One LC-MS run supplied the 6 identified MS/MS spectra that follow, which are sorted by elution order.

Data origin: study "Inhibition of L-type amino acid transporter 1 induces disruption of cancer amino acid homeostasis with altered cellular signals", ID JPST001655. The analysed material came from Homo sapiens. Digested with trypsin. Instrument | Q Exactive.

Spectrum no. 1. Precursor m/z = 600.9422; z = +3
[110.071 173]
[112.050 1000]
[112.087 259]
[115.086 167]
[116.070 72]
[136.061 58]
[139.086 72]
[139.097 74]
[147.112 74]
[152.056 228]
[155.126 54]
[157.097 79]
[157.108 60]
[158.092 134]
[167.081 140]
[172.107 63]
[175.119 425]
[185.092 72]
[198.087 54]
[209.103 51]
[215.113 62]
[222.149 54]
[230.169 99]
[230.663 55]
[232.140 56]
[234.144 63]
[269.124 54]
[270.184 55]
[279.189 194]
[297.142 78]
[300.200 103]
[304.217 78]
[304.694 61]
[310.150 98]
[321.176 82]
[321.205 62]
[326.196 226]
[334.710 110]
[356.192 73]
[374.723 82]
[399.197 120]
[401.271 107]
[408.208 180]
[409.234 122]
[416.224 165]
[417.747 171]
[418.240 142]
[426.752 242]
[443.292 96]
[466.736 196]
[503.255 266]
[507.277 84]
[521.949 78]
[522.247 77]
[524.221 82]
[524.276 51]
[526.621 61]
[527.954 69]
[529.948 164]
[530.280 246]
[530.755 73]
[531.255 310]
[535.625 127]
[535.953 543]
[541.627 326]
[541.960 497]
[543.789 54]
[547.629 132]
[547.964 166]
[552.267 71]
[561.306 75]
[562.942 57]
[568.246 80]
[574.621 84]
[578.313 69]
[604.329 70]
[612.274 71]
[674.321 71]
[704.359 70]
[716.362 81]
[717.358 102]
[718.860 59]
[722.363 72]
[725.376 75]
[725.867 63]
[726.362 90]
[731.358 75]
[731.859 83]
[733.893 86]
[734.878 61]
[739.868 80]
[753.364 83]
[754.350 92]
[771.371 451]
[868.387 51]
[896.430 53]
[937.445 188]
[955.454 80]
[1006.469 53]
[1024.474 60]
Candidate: [TMT6plex]-GRRS[Phospho]PS[Phospho]PGNSPSGR
ID confidence: 0.99
Chemical formula: C63[13C]4H116N25[15N]O28P2
What each peak is:
y(1) +R	175.119
y(2) +G	232.140
y(4) +PS	416.224
y(5) +S	503.255
y(7) +GN	674.321
y(8) +P	771.371
b(2) +[TMT6plex]-GR	443.292
b(2)^2	222.149
b(3)^2 +R	300.200
y(1)-H2O	157.108
y(1)-NH3	158.092
y(2)-NH3	215.113
y(4)-NH3	399.197
y(8)-H2O	753.364
y(8)-NH3	754.350
y(10)-H3PO4	937.445
b(4)-H3PO4^2	334.710
b(6)-H3PO4^2	466.736
internal PGN	269.124
imm R-NH3	112.087
intact tag	230.169

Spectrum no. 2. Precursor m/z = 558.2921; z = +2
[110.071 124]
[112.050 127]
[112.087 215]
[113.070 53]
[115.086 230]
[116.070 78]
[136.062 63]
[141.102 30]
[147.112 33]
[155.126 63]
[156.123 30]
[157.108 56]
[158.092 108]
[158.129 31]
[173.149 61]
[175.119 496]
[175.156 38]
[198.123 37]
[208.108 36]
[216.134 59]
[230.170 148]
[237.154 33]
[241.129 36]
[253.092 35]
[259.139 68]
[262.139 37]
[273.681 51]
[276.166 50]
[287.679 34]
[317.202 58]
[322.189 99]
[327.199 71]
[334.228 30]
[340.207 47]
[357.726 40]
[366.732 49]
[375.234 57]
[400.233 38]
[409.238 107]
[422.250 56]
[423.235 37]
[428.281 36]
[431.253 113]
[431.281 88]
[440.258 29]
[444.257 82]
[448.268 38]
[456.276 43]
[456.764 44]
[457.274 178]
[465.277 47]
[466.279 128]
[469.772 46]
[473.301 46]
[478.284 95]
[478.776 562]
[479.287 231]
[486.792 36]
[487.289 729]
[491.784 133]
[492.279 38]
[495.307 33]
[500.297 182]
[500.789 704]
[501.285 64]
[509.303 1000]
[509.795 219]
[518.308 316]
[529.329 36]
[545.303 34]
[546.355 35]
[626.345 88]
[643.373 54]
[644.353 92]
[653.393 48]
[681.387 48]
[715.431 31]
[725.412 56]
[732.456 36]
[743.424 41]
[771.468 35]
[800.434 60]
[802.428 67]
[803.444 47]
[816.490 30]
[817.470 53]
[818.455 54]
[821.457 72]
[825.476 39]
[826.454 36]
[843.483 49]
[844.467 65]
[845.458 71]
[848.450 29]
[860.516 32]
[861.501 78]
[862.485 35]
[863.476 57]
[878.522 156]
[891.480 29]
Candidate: [TMT6plex]-SRTS[Phospho]VTR
ID confidence: 0.98
Chemical formula: C39[13C]4H80N14[15N]O17P
What each peak is:
y(1) +R	175.119
y(2) +T	276.166
y(3) +V	375.234
b(1) +[TMT6plex]-S	317.202
b(2) +R	473.301
y(1)-H2O	157.108
y(1)-NH3	158.092
y(2)-NH3	259.139
y(4)-H3PO4	444.257
y(5)-H3PO4	545.303
b(2)-NH3	456.276
b(4)-H3PO4	643.373
b(4)-H3PO4^2	322.189
b(6)-H3PO4	843.483
b(6)-H3PO4^2	422.250
a(3)	546.355
prec-H3PO4^2	509.303
imm R-NH3	112.087
intact tag	230.170

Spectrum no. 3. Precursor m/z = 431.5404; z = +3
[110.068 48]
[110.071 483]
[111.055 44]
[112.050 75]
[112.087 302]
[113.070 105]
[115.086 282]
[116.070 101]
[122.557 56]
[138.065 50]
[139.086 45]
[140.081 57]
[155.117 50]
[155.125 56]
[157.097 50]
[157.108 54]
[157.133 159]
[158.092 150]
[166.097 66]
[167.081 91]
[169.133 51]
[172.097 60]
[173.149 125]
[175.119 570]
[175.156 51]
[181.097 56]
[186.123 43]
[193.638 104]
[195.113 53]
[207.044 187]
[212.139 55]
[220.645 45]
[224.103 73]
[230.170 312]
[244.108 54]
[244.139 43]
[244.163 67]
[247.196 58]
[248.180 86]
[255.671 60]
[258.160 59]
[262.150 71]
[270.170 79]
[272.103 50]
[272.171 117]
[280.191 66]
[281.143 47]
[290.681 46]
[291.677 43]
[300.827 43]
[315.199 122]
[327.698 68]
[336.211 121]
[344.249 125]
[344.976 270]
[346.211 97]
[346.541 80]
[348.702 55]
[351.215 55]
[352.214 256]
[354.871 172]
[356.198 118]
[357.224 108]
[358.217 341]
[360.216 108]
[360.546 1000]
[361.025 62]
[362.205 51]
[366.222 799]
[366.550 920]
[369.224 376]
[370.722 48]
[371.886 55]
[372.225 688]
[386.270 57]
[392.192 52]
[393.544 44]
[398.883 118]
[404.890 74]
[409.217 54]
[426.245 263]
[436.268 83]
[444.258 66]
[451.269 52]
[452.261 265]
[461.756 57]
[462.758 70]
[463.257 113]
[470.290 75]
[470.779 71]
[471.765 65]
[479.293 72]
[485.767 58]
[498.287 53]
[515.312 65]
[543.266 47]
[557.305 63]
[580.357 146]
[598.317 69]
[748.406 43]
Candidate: [TMT6plex]-RERS[Phospho]LS[Phospho]R
ID confidence: 0.90
Chemical formula: C43[13C]4H88N17[15N]O20P2
What each peak is:
y(1) +R	175.119
b(1) +[TMT6plex]-R	386.270
b(1)^2	193.638
b(2) +E	515.312
b(2)^2	258.160
b(3)^2 +R	336.211
y(1)-H2O	157.108
y(1)-NH3	158.092
y(2)-H3PO4	244.139
y(3)-H3PO4	357.224
b(2)-NH3	498.287
b(3)-NH3^2	327.698
b(4)-H3PO4^2	370.722
prec-H3PO4^3	398.883
imm R-NH3	112.087
intact tag	230.170

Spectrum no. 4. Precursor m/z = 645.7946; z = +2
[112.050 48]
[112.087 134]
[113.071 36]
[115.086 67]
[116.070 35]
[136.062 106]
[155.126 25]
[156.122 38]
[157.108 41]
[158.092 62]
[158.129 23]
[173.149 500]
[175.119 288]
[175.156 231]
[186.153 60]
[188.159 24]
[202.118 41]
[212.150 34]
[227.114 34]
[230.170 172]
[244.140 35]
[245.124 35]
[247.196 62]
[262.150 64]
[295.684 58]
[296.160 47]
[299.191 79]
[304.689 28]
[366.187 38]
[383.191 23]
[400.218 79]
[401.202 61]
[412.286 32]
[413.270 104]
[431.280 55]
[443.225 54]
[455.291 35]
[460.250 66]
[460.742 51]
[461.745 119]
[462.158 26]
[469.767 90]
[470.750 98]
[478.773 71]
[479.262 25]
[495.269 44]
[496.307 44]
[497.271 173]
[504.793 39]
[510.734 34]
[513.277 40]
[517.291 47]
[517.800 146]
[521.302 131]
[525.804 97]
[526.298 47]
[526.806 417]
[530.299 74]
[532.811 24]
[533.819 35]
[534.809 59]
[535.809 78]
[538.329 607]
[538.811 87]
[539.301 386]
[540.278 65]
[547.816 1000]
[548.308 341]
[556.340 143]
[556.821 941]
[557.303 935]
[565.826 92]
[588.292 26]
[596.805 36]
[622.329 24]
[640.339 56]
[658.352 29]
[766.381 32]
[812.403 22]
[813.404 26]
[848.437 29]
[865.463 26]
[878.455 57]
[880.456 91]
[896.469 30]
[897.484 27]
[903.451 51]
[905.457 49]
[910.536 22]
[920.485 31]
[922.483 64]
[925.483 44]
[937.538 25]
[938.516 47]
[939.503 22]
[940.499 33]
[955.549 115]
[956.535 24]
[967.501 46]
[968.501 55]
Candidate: [TMT6plex]-S[Phospho]RT[Phospho]PPTSR
ID confidence: 0.99
Chemical formula: C44[13C]4H86N15[15N]O21P2
What each peak is:
y(1) +R	175.119
y(2) +S	262.150
y(4) +PT	460.250
y(5) +P	557.303
y(1)-H2O	157.108
y(1)-NH3	158.092
y(2)-H2O	244.140
y(2)-NH3	245.124
y(4)-NH3	443.225
y(5)-H2O	539.301
y(5)-NH3	540.278
y(6)-H3PO4	640.339
b(2)-H3PO4	455.291
prec-H3PO4^2	596.805
imm R-NH3	112.087
intact tag	230.170

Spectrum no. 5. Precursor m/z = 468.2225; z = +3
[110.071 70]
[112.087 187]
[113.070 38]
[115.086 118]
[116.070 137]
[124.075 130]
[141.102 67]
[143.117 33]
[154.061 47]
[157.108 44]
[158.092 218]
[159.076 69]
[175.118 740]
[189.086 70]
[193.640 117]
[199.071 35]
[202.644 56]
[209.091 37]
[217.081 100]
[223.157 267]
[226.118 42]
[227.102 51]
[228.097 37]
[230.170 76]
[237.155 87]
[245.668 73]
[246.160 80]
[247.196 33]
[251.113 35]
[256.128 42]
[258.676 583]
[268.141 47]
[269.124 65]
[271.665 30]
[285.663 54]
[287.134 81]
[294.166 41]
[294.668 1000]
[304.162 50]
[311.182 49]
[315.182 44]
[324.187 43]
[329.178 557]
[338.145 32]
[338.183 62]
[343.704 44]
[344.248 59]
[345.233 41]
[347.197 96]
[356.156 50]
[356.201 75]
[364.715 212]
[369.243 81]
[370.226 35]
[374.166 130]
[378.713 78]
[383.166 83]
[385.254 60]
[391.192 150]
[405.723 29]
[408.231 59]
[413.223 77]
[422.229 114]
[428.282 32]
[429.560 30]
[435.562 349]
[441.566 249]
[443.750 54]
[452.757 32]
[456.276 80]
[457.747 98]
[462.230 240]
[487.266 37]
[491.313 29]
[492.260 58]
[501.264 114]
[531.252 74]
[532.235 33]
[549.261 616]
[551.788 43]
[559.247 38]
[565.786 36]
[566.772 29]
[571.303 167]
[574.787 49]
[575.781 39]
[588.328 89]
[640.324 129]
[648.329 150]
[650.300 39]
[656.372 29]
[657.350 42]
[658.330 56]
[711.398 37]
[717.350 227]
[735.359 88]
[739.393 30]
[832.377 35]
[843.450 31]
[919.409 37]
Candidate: [TMT6plex]-RSDS[Phospho]VSASER
ID confidence: 0.99
Chemical formula: C49[13C]4H93N17[15N]O24P
What each peak is:
y(1) +R	175.118
y(2) +E	304.162
y(3) +S	391.192
y(4) +A	462.230
y(5) +S	549.261
y(6) +V	648.329
b(1)^2 +[TMT6plex]-R	193.640
b(2)^2 +S	237.155
b(3) +D	588.328
b(3)^2	294.668
y(1)-H2O	157.108
y(1)-NH3	158.092
y(2)-NH3	287.134
y(3)-NH3	374.166
y(5)-H2O	531.252
y(5)-NH3	532.235
y(7)-H3PO4	717.350
y(8)-H3PO4	832.377
y(9)-H3PO4	919.409
b(2)-NH3	456.276
b(3)-NH3	571.303
b(3)-H2O^2	285.663
b(4)-H3PO4	657.350
b(4)-H3PO4^2	329.178
b(5)-H3PO4^2	378.713
b(6)-H3PO4	843.450
b(6)-H3PO4^2	422.229
b(7)-H3PO4^2	457.747
b(8)-H3PO4^2	501.264
b(9)-H3PO4^2	565.786
prec-H3PO4^3	435.562
internal SA	159.076
internal SE-CO	189.086
internal SE-H2O	199.071
internal SE	217.081
imm R-NH3	112.087
intact tag	230.170

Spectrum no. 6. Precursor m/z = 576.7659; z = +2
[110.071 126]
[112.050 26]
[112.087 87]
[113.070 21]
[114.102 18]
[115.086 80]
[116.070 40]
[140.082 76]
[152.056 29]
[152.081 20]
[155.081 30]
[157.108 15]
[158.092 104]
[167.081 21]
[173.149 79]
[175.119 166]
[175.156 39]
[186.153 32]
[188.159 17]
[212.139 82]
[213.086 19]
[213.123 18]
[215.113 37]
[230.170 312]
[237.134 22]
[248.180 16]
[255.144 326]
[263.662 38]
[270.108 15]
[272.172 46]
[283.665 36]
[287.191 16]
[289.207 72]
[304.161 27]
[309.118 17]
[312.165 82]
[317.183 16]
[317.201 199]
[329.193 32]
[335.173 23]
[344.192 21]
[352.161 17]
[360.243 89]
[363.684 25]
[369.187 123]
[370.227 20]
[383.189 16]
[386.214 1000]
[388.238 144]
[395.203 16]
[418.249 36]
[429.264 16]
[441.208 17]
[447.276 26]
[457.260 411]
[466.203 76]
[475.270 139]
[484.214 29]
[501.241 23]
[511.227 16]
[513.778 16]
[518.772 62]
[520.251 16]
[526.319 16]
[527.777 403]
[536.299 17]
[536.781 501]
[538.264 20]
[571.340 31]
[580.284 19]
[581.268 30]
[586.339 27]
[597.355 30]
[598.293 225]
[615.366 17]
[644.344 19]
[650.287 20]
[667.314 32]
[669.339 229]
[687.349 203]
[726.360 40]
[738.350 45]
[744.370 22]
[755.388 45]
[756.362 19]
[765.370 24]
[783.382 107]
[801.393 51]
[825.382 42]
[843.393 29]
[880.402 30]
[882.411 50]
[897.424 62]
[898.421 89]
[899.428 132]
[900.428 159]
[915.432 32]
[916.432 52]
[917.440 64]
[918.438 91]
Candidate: [TMT6plex]-SAS[Phospho]PDGGPR
ID confidence: 0.99
Chemical formula: C41[13C]4H75N13[15N]O19P
What each peak is:
y(1) +R	175.119
y(2) +P	272.172
y(3) +G	329.193
y(4) +G	386.214
y(5) +D	501.241
y(6) +P	598.293
b(1) +[TMT6plex]-S	317.201
b(2) +A	388.238
y(1)-H2O	157.108
y(1)-NH3	158.092
y(2)-NH3	255.144
y(3)-NH3	312.165
y(4)-NH3	369.187
y(5)-NH3	484.214
y(6)-H2O	580.284
y(6)-NH3	581.268
y(7)-H3PO4	667.314
y(8)-H3PO4	738.350
b(2)-H2O	370.227
b(3)-H3PO4	457.260
b(5)-H3PO4	669.339
b(6)-H3PO4	726.360
b(7)-H3PO4	783.382
a(1)	289.207
a(2)	360.243
prec-H3PO4^2	527.777
internal GP	155.081
internal PD	213.086
internal PDG	270.108
imm R-NH3	112.087
intact tag	230.170